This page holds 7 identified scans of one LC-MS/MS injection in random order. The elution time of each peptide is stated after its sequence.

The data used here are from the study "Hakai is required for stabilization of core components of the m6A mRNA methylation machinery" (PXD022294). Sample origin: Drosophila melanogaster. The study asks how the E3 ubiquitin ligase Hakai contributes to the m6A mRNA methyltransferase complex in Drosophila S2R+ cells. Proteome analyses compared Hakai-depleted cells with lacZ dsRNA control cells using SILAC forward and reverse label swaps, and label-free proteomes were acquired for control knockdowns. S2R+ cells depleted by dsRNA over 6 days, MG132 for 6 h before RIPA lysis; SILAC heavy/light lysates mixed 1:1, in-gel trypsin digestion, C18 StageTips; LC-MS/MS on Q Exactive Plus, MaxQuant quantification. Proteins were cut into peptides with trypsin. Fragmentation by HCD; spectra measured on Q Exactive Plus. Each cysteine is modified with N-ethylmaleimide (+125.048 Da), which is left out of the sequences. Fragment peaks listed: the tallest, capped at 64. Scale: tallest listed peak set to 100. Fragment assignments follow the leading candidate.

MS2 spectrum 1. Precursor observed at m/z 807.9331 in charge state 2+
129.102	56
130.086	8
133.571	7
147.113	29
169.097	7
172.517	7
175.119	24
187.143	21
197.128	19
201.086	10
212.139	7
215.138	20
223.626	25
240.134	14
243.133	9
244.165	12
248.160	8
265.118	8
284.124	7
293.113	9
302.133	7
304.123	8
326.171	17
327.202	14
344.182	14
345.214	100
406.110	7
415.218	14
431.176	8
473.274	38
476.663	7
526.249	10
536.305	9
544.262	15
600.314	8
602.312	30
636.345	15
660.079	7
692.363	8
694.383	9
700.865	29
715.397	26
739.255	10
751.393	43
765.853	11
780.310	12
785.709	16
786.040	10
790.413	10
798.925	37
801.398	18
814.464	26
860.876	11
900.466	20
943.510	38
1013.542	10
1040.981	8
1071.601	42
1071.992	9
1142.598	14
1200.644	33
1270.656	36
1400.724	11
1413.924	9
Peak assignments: 147.113 (y1 +K); 248.160 (y2 +T); 345.214 (y3 +P); 473.274 (y5 +GA); 602.312 (y6 +E); 715.397 (y7 +I); 814.464 (y8 +V); 943.510 (y9 +E); 1071.601 (y10 +K); 536.305 (y10^2); 1200.644 (y11 +E); 636.345 (y12^2 +A); 1400.724 (y13 +E); 700.865 (y13^2); 751.393 (y14^2 +T); 215.138 (b2 +LT); 344.182 (b3 +E); 415.218 (b4 +A); 544.262 (b5 +E); 801.398 (b7 +KE); 900.466 (b8 +V); 1013.542 (b9 +I); 1142.598 (b10 +E); 600.314 (b11^2 +G); 1270.656 (b12 +A); 129.102 (y1-H2O); 130.086 (y1-NH3); 327.202 (y3-H2O); 197.128 (b2-H2O); 326.171 (b3-H2O); 526.249 (b5-H2O); 187.143 (a2); 798.925 (precursor-H2O^2); 169.097 (AP internal); 201.086 (EA internal); 243.133 (IE internal); 284.124 (TEA-H2O internal); 302.133 (TEA internal); 431.176 (TEAE internal)
Candidates, best first:
- LTEAEKEVIEGAPTK (prob. 0.99)
RT: 90.6 min

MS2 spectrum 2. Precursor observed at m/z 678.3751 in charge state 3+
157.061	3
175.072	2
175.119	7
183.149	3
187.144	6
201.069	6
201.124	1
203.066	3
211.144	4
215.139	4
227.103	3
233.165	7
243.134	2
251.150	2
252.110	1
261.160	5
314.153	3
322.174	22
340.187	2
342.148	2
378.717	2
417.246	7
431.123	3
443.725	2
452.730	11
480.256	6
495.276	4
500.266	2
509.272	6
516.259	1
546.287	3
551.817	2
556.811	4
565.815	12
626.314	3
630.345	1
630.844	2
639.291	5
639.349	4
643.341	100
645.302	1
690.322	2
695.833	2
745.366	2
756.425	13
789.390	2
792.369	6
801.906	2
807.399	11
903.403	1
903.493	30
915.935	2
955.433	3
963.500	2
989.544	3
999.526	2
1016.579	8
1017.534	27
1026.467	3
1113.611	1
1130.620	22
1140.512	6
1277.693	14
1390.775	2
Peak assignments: 175.119 (y1 +R); 417.246 (y3 +LE); 546.287 (y4 +E); 643.341 (y5 +P); 322.174 (y5^2); 756.425 (y6 +I); 378.717 (y6^2); 903.493 (y7 +F); 1016.579 (y8 +L); 215.139 (b2 +TL); 480.256 (b4 +QH); 807.399 (b7 +PTE); 452.730 (b8^2 +P); 1017.534 (b9 +L); 509.272 (b9^2); 1130.620 (b10 +L); 565.815 (b10^2); 1277.693 (b11 +F); 639.349 (b11^2); 1390.775 (b12 +I); 626.314 (y5-NH3); 789.390 (b7-H2O); 443.725 (b8-H2O^2); 999.526 (b9-H2O); 500.266 (b9-H2O^2); 556.811 (b10-H2O^2); 630.345 (b11-H2O^2); 187.144 (a2); 989.544 (a9); 183.149 (PL-CO internal); 211.144 (PL internal); 227.103 (EP internal); 233.165 (LF-CO internal); 243.134 (EL internal); 261.160 (LF internal); 340.187 (EPL internal); 630.844 (b11-H2O^2+i)
Candidates, best first:
- TLQHPTEPLLFIPELER (prob. 0.99)
RT: 196.9 min

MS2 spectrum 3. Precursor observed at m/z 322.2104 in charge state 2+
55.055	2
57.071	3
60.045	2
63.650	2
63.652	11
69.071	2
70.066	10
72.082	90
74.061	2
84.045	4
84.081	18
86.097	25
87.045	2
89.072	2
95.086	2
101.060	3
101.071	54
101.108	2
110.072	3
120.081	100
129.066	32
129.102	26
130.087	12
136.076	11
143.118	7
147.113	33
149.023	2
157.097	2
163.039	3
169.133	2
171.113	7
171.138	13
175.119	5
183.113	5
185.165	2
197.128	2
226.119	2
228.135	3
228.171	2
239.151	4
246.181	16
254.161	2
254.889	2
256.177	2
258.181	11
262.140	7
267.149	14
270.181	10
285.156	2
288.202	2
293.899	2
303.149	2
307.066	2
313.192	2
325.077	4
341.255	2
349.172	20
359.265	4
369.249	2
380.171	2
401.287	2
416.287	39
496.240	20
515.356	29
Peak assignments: 147.113 (y1 +K); 246.181 (y2 +V); 359.265 (y3 +I); 416.287 (y4 +G); 515.356 (y5 +V); 258.181 (y5^2); 129.066 (b2 +GA); 228.135 (b3 +V); 285.156 (b4 +G); 129.102 (y1-H2O); 130.087 (y1-NH3); 228.171 (y2-H2O); 341.255 (y3-H2O); 101.071 (a2); 143.118 (AV-CO internal); 157.097 (VG internal); 171.113 (AV internal); 270.181 (VGI internal); 369.249 (VGIV internal); 72.082 (immonium V); 84.081 (immonium K-NH3); 86.097 (immonium L/I); 101.108 (immonium K)
Candidates, best first:
- GAVGIVK (prob. 0.98)
RT: 42.3 min

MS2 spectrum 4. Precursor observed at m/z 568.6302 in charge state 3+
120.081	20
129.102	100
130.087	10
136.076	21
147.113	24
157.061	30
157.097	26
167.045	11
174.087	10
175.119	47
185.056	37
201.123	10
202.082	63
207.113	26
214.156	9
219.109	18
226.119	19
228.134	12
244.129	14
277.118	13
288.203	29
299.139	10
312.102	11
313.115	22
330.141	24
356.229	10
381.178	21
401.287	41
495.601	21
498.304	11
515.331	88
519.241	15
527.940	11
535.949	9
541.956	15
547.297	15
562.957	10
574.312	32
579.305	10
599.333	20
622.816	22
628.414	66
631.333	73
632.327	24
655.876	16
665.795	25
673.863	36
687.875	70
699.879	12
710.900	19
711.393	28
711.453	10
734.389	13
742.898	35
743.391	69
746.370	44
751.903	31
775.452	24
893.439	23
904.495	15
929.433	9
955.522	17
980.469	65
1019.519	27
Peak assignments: 175.119 (y1 +R); 288.203 (y2 +I); 401.287 (y3 +I); 515.331 (y4 +N); 628.414 (y5 +L); 775.452 (y6 +M[Oxidation]); 904.495 (y7 +E); 1019.519 (y8 +D); 574.312 (y9^2 +K); 631.333 (y10^2 +N); 687.875 (y11^2 +L); 751.903 (y12^2 +Q); 202.082 (b2 +SN); 330.141 (b3 +Q); 929.433 (b8); 498.304 (y4-NH3); 711.453 (y6-CH4SO); 955.522 (y8-CH4SO); 599.333 (y10-CH4SO^2); 622.816 (y10-NH3^2); 655.876 (y11-CH4SO^2); 742.898 (y12-H2O^2); 743.391 (y12-NH3^2); 185.056 (b2-NH3); 313.115 (b3-NH3); 174.087 (a2); 547.297 (precursor-CH4SO^3); 562.957 (precursor-NH3^3); 228.134 (LN internal); 244.129 (KD internal); 356.229 (LNK internal)
Candidates, best first:
- SNQLNKDEM[Oxidation]LNIIR (prob. 0.99)
RT: 99.8 min

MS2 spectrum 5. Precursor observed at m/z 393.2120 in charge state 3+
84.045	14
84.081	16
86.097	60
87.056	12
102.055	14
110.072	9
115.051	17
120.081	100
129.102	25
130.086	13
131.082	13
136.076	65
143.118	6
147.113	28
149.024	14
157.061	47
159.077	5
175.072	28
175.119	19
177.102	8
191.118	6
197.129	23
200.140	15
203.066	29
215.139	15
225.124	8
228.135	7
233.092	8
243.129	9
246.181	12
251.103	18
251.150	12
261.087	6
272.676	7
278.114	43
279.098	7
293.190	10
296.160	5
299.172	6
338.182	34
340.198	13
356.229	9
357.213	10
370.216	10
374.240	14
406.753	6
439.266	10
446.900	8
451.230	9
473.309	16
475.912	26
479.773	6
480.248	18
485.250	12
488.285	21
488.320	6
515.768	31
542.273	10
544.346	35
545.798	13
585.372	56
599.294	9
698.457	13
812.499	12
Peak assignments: 147.113 (y1 +K); 246.181 (y2 +V); 488.320 (y4 +NK); 585.372 (y5 +P); 293.190 (y5^2); 698.457 (y6 +L); 812.499 (y7 +N); 406.753 (y7^2); 488.285 (y8^2 +Y); 545.798 (y9^2 +D); 203.066 (b2 +SD); 129.102 (y1-H2O); 130.086 (y1-NH3); 479.773 (y8-NH3^2); 175.072 (a2); 340.198 (PNK internal); 439.266 (PNKV internal); 84.081 (immonium K-NH3); 86.097 (immonium L/I); 87.056 (immonium N); 136.076 (immonium Y)
Candidates, best first:
- SDYNLPNKVK (prob. 0.99)
Another precursor seems to contribute: IHAEEGGFYR [z=3] - 175.119 (y1); 251.150 (b2); 338.182 (y2); 451.230 (b4); 485.250 (y3); 542.273 (y4); 599.294 (y5)
RT: 61.5 min

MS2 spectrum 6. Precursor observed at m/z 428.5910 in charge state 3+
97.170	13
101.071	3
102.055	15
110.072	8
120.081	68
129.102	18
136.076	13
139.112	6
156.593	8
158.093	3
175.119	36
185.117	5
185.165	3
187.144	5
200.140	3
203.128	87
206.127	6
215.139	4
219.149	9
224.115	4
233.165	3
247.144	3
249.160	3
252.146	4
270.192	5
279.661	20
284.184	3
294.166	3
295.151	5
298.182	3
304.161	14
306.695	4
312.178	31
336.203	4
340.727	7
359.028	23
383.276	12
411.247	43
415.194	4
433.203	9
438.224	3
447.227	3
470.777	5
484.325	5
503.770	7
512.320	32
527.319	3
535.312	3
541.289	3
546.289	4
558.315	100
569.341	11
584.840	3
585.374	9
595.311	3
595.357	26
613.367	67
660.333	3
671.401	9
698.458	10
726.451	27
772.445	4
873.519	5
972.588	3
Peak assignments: 175.119 (y1 +R); 312.178 (y2 +H); 156.593 (y2^2); 411.247 (y3 +V); 206.127 (y3^2); 558.315 (y4 +F); 279.661 (y4^2); 671.401 (y5 +I); 336.203 (y5^2); 772.445 (y6 +T); 270.192 (b2 +RL); 383.276 (b3 +L); 512.320 (b4 +E); 613.367 (b5 +T); 726.451 (b6 +I); 873.519 (b7 +F); 972.588 (b8 +V); 158.093 (y1-NH3); 294.166 (y2-H2O); 295.151 (y2-NH3); 541.289 (y4-NH3); 595.357 (b5-H2O); 298.182 (b5-H2O^2); 484.325 (a4); 585.374 (a5); 698.458 (a6); 187.144 (TI-CO internal); 215.139 (TI internal); 219.149 (FV-CO internal); 247.144 (FV internal); 102.055 (immonium E); 110.072 (immonium H); 120.081 (immonium F)
Candidates, best first:
- RLLETIFVHR (prob. 0.99)
RT: 113.0 min

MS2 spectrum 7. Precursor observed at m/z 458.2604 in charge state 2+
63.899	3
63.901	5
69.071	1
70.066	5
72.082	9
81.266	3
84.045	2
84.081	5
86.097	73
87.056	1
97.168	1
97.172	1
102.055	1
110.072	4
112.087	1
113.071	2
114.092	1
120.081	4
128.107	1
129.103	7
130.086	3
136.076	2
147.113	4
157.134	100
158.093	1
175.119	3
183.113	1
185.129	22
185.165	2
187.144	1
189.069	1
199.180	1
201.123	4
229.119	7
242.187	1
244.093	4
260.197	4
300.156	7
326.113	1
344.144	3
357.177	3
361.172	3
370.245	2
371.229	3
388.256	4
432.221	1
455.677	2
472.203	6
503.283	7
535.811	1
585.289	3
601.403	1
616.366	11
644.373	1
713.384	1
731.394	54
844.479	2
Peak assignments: 147.113 (y1 +K); 260.197 (y2 +L); 388.256 (y3 +Q); 503.283 (y4 +D); 616.366 (y5 +L); 731.394 (y6 +D); 844.479 (y7 +I); 185.129 (b2 +AI); 300.156 (b3 +D); 129.103 (y1-H2O); 130.086 (y1-NH3); 242.187 (y2-H2O); 370.245 (y3-H2O); 371.229 (y3-NH3); 713.384 (y6-H2O); 157.134 (a2); 201.123 (ID-CO internal); 229.119 (ID internal); 244.093 (DQ internal); 344.144 (DLD internal); 357.177 (LDQ internal); 472.203 (DLDQ internal); 84.045 (immonium Q-NH3); 84.081 (immonium K-NH3); 86.097 (immonium L/I)
Candidates, best first:
- AIDLDQLK (prob. 0.99)
RT: 108.4 min